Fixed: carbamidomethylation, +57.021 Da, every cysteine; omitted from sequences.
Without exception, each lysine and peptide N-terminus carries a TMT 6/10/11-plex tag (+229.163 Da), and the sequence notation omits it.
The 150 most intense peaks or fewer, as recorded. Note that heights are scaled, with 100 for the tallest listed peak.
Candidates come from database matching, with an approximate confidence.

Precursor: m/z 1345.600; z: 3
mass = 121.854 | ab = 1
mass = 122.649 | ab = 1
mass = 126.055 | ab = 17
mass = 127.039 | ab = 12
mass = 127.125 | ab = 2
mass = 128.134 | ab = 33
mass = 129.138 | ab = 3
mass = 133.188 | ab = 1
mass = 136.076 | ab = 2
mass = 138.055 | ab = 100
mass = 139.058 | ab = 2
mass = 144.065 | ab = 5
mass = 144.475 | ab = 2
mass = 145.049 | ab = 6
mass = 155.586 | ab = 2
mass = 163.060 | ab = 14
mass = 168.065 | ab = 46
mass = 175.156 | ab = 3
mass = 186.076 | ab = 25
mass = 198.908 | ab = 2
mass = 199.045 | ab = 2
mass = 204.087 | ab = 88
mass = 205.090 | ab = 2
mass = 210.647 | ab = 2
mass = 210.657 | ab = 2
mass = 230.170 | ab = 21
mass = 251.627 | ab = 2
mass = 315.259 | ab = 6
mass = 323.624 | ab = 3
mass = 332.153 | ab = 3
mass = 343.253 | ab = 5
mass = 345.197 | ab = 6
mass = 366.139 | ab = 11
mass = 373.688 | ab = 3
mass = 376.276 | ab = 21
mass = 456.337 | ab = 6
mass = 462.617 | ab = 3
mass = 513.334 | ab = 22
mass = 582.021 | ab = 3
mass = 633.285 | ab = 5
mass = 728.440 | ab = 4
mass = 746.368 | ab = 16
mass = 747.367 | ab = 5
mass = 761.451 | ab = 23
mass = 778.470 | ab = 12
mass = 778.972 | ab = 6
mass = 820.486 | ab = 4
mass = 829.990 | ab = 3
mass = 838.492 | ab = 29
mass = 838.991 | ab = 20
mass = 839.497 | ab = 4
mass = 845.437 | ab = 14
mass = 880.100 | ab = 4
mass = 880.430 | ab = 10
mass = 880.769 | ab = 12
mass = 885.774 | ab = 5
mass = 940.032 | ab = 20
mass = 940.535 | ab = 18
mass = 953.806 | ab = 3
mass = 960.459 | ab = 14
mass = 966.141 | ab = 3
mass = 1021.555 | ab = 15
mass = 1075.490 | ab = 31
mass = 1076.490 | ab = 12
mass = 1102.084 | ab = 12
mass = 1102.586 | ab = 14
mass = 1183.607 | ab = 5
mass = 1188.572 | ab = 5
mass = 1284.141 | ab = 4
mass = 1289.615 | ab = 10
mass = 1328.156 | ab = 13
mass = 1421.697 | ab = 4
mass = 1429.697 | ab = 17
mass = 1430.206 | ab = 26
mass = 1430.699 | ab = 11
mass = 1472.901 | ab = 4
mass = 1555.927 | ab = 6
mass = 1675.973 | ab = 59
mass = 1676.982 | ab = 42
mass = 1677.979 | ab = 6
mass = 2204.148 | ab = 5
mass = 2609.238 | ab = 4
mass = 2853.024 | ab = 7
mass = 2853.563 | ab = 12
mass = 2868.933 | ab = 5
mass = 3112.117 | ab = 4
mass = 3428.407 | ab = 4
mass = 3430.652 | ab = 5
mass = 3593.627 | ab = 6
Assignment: DQCIVDDITYNVN[Glycan:HexNAc2Hex6]DTFHK as its M+1 isotope [90%]
PTMs: an N-glycan of composition HexNAc2Hex6 on N13
Calculated monoisotopic mass: 4032.7809 Da
Bond coverage: 11 of 17
Protein: Fibronectin (FN1, P02751)
Protein positions: 516-533
Taxon: Homo sapiens
Peaks accounted for: 138.055 -> HexNAc fragment; 204.087 -> HexNAc; 168.065 -> HexNAc-2H2O; 128.134 -> reporter; 1075.490 -> b7; 1430.206 -> Y1^2 isotope; 186.076 -> HexNAc-H2O; 761.451 -> y4; 513.334 -> y2; 230.170 -> whole tag; 376.276 -> y1; 1429.697 -> Y1^2; 746.368 -> b4; 845.437 -> b5; 960.459 -> b6; 1328.156 -> Y0^2; 1076.490 -> b7 isotope; 366.139 -> HexHexNAc; 1430.699 -> Y1^2 2nd isotope; 1289.615 -> b9; 345.197 -> b1; 633.285 -> b3; 1188.572 -> b8; 747.367 -> b4 isotope; 885.774 -> Y0^3; 144.065 -> HexNAc fragment; 129.138 -> reporter; 139.058 -> HexNAc fragment isotope; 205.090 -> HexNAc isotope; 127.125 -> reporter; 136.076 -> imm Y

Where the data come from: Species: Homo sapiens. Sample conditions: material: lung tissue; clinical group: never-smoker lung adenocarcinoma without EGFR or ALK alteration; extract: tryptic peptides, high-pH reversed-phase fraction, global proteome; fraction: 23. The digest was prepared with trypsin. Instrument: Q Exactive (fragmentation by HCD).